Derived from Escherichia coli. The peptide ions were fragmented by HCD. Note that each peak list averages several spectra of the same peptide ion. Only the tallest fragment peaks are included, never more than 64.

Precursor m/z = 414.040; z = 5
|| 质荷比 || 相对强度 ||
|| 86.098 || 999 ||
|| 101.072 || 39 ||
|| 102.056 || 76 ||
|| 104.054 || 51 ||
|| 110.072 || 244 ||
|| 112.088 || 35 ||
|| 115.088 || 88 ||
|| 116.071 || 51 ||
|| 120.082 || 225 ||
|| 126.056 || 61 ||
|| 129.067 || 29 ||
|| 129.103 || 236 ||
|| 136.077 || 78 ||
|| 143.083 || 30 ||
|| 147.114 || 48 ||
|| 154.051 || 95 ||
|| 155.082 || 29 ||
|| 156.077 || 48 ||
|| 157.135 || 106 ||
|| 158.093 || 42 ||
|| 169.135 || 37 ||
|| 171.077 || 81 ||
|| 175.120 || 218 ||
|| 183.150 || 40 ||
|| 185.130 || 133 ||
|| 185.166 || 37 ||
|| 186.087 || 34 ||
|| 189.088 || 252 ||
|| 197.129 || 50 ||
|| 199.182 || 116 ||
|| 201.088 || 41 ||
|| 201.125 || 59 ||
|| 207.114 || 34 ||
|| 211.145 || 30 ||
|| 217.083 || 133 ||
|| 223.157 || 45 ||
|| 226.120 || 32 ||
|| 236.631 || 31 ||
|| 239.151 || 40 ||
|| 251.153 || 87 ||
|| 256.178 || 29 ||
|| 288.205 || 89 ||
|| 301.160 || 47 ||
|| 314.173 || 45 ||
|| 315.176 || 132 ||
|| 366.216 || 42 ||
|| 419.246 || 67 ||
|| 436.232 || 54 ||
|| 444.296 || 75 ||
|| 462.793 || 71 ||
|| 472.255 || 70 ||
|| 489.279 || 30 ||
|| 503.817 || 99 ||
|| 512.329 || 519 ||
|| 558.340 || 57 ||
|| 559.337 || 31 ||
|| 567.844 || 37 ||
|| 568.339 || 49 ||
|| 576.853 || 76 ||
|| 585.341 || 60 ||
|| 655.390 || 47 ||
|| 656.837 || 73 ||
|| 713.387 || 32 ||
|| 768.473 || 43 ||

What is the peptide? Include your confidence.
* TAAGVEVAKSEVRLPNGVLR	99%

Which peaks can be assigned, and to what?
86.098 = L/I immonium, 512.329 = y9(2+), 189.088 = SE-28 internal, 175.120 = y1, 217.083 = SE internal, 503.817 = y9-17(2+), 288.205 = y2, 115.088 = AA-28 internal, 576.853 = y10(2+), 102.056 = E immonium, 444.296 = y4, 462.793 = y8(2+), 472.255 = SEVR internal, 558.340 = y5, 568.339 = y10-17(2+), 655.390 = y6, 768.473 = y7, 158.093 = y1-17, 183.150 = LP-28 internal, 101.072 = AG-28 internal, 567.844 = y10-18(2+), 112.088 = R-17 immonium, 226.120 = b3-18, 559.337 = y5 iso1, 143.083 = AA internal, 211.145 = LP internal, 129.067 = AG internal, 155.082 = b2-18, 256.178 = VR internal

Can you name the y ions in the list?
y1, y2, y4, y5, y6, y7, y8, y9 and y10.

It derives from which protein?
Large ribosomal subunit protein bL9 (rplI, P0A7R1), residues 104 to 123.

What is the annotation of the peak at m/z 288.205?
m/z 288.205 corresponds to y2, i.e. the last 2 residues (LR), charge 1+.